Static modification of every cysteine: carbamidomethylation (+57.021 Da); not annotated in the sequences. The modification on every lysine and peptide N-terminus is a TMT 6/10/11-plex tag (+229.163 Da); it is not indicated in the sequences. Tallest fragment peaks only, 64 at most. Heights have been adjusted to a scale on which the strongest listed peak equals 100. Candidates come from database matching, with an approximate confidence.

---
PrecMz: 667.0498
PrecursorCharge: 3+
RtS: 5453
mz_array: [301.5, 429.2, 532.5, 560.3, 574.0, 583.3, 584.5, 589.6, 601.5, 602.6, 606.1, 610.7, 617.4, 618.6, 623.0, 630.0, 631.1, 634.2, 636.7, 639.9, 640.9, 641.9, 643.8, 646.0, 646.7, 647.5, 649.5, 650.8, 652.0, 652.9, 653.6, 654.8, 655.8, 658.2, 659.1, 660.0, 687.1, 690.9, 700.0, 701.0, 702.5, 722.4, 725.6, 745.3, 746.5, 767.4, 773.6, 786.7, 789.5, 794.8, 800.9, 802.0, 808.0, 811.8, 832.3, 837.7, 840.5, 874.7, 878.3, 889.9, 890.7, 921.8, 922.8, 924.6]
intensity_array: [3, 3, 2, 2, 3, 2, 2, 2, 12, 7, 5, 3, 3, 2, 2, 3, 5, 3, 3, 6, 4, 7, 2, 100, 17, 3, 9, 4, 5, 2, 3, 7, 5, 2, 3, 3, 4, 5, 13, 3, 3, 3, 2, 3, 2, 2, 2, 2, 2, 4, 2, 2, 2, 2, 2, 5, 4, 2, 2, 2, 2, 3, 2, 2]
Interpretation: M[+15.9949]KMPTFSTPGAK
Posterior probability: 65%
Close rivals: MKM[+15.9949]PTFSTPGAK (prob. 25%)
The peaks do not settle the modification site.
Observed mass: 1998.128 Da
Matched peaks, taking the likeliest candidate: 601.5 = y4, 649.5 = b7++, 700.0 = b8++, 702.5 = y5, 789.5 = y6

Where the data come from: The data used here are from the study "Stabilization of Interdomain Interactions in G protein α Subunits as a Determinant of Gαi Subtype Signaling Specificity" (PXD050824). The sample originates from Homo sapiens. The digest was prepared with trypsin. Mass spectrometer: Orbitrap Fusion. Fragmentation method: CID. Low-resolution MS/MS; allow 0.5 m/z on fragment masses.